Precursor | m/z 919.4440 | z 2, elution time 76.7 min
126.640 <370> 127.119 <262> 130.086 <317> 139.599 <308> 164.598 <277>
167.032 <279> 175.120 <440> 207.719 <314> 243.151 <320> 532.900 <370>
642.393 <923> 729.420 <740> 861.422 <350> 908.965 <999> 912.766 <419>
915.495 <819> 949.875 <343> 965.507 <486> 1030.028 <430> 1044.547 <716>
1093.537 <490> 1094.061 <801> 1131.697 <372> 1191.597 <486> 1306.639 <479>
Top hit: IDGVM(+15.99)DFEWSPATVVR, good
PTMs: oxidation on M5 | Formula: C82H124N20O26S | Theoretical neutral mass: 1836.8716 Da | Precursor mass error: +1.0 ppm | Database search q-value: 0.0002 | Protein match: Eukaryotic translation initiation factor 3 subunit B (PRT1, A0A1L9UT52) | Position in protein: 348-363 | Observed mass: 1836.873 Da
Assignments:
  642.393 y(6)
  915.495 y(8)
  729.420 y(7)
  1044.547 y(9)
  1191.597 y(10)
  1306.639 y(11)
  175.120 y(1)

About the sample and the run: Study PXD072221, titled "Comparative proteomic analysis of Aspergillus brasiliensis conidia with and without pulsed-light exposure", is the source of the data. The origin of the sample is Aspergillus brasiliensis CBS 101740. Experimental condition: strain: CBS 101740; material: conidia; treatment: untreated control; dose: 0 J/cm2. Proteins were digested with trypsin. The instrument was Q Exactive HF.